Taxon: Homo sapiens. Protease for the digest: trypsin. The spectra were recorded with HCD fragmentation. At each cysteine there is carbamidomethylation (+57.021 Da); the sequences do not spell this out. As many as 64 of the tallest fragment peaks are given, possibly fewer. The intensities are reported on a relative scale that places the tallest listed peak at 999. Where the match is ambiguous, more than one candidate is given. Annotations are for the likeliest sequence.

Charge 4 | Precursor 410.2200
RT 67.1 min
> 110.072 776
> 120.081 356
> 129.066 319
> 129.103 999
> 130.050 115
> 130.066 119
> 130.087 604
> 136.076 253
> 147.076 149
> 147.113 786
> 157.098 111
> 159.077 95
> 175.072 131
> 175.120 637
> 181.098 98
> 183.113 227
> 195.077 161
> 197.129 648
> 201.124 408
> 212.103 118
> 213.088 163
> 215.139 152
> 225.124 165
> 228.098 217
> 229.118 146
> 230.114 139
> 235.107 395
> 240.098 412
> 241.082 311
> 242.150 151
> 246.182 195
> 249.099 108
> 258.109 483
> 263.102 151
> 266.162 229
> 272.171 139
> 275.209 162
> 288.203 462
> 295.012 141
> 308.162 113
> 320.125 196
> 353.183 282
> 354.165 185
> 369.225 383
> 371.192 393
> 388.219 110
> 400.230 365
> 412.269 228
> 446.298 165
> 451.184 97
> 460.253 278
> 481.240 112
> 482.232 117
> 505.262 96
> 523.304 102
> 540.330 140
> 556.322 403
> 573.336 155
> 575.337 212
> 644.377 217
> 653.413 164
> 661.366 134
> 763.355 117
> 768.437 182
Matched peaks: 110.072 H immonium; 129.103 y1-H2O; 130.087 y1-NH3; 147.113 y1; 230.114 a2; 240.098 b2-H2O; 241.082 b2-NH3; 258.109 b2; 275.209 y2; 353.183 b3-H2O; 354.165 b3-NH3; 371.192 b3; 412.269 y3; 481.240 b4-H2O; 482.232 b4-NH3; 523.304 y4-NH3; 540.330 y4; 653.413 y5; 768.437 y6
Candidate: QELQEQ(+0.98)LDLQHKK
Probability correct: 0.55
Lower-ranked matches: QELQ(+0.98)EQLDLQHKK (0.25); QELQEQLDLQHKK isolated at M+1 (0.20)
Protein: Mitotic spindle assembly checkpoint protein MAD1 (MAD1L1, Q9Y6D9)
Protein positions: 188-200
Taxon: Homo sapiens
Neutral mass: 1636.851 Da